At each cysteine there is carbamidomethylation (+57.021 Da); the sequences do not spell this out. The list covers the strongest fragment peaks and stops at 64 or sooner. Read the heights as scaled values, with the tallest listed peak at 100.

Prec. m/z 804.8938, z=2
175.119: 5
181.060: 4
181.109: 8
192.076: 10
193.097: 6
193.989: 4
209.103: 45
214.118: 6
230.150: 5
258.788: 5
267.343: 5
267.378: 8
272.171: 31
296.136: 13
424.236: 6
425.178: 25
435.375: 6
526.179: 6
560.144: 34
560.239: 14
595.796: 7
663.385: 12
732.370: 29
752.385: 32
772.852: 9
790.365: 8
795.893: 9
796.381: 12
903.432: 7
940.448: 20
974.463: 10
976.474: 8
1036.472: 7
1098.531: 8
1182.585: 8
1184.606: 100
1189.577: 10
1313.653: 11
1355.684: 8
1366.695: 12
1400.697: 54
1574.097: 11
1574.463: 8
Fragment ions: y1 +R at 175.119; y2 +P at 272.171; y7 at 790.365; y8 +L at 903.432; y9 +A at 974.463; y11 +PL at 1184.606; y12 +E at 1313.653; y13 +S at 1400.697; b2 +AH at 209.103; b3 +S at 296.136; b4 +E at 425.178; b10 at 1036.472; a2 at 181.109; precursor-H2O 2+ at 795.893; precursor-NH3 2+ at 796.381
Best match: AHSEPLALCGETAPR
Confidence: high, 99%
PTMs: only the fixed ones | Precursor mass error: +0.3 ppm | Explained intensity: 53% | Bonds covered: 9 of 14 | Source protein: DDB1- and CUL4-associated factor 15 (DCAF15, Q66K64) | Protein's organism: Homo sapiens | Residues the ladder does not order: A1-H2, P5-L6, C9-G10, E11-A13

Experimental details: Sample origin: Homo sapiens. The sample: strain: NB4; material: cells; medium: RPMI-1640; method: label-free nanoLC-MS/MS, Q Exactive, Top10 HCD. The peptides come from proteins digested with trypsin. Peptide fragmentation: HCD.